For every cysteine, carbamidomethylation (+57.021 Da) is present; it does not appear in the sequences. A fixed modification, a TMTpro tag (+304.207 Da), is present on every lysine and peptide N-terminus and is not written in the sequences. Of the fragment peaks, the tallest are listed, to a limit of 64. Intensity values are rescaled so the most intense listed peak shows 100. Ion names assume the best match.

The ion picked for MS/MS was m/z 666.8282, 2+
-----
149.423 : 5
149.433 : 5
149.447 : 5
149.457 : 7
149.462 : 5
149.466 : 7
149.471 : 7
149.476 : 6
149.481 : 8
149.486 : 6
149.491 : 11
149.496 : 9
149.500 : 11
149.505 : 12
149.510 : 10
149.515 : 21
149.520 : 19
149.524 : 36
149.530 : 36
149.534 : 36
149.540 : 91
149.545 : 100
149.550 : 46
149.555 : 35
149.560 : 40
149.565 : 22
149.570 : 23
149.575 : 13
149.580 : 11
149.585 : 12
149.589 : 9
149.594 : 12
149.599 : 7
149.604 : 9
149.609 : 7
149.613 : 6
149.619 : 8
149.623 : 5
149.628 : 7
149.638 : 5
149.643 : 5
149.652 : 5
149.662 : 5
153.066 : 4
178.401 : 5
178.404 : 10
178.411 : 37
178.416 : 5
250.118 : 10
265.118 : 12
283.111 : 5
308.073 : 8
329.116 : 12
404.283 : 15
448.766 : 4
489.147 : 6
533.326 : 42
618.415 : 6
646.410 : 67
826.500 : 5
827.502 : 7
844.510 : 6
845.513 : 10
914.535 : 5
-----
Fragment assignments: 329.116 y2 | 489.147 y3 | 404.283 b1 | 533.326 b2 | 646.410 b3 | 844.510 b5 | 265.118 y2-CH4SO | 826.500 b5-H2O | 618.415 a3
Proposed sequence: VELPTCM[Oxidation]Y, 98%
Mods: oxidation on M7
Molecular formula: C52[13C]7H94N10[15N]2O18S2
Theoretical neutral mass: 1331.6426 Da
Bond coverage: 5 of 7
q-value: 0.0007
Measured neutral mass: 1331.642 Da

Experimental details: Derived from Homo sapiens. Sample conditions: strain: HCT116; material: cell lysate; extract: soluble fraction after 48-58 °C heat gradient; multiplexed treatments: water control, O-acetyl-ADP-ribose, ADP-ribose, nicotinamide, NAD, AMP (1 mM each). Cleavage enzyme: trypsin. Acquisition: HCD on Orbitrap Fusion Lumos.